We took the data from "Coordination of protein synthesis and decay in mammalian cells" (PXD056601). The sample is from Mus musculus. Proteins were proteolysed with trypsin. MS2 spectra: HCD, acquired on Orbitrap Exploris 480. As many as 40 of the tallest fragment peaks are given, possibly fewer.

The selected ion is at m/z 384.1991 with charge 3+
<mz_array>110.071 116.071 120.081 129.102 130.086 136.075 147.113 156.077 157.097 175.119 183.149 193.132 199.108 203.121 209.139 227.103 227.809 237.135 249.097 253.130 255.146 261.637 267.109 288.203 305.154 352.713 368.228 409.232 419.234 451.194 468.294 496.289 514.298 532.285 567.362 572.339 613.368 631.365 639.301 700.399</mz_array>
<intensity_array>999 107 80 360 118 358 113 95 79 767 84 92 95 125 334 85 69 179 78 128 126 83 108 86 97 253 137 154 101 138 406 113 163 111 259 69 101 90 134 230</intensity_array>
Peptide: SPEHSVEPIR, very high
Modifications: none
Intensity explained: 48%
Neutral mass: 1149.575 Da
Annotation:
m/z 110.071: H immonium
m/z 157.097: a2+
m/z 175.119: y1+
m/z 193.132: y3++
m/z 199.108: int(PE-CO)
m/z 227.103: int(PE)
m/z 249.097: int(EH-H2O)
m/z 267.109: int(EH)
m/z 288.203: y2+
m/z 368.228: y3-NH3+
m/z 419.234: y7++
m/z 451.194: b4+
m/z 496.289: y4-H2O+
m/z 514.298: y4+
m/z 532.285: y9++
m/z 613.368: y5+
m/z 700.399: y6+